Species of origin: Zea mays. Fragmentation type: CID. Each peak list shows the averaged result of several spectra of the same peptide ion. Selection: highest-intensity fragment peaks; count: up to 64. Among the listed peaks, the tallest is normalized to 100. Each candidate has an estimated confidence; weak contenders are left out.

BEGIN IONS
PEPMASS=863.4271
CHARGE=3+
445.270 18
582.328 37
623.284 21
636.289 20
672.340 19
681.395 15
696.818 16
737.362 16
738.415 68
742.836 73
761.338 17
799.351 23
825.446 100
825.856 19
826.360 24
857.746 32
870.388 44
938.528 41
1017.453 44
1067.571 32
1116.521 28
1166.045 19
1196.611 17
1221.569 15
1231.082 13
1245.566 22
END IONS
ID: KETGGYYAFVEFEELSGVHNALK
Chance of being right: 0.99
Molecular formula: C119H174N28O37; Calculated mass: 2587.2595 Da; Share of listed intensity explained: 87%; Backbone bonds with an ion: 16 of 22
Fragment ions:
y4	445.270
y5	582.328
b11 2+	623.284
b6	636.289
y12 2+	672.340
y6	681.395
b12 2+	696.818
y7	738.415
b13 2+	761.338
b7	799.351
y8	825.446
b14 2+	825.856
b14 2+ M+1	826.360
p-NH3 3+	857.746
b8	870.388
y9	938.528
b9	1017.453
y10	1067.571
b10	1116.521
y21 2+	1166.045
y11	1196.611
b22 2+	1221.569
b11	1245.566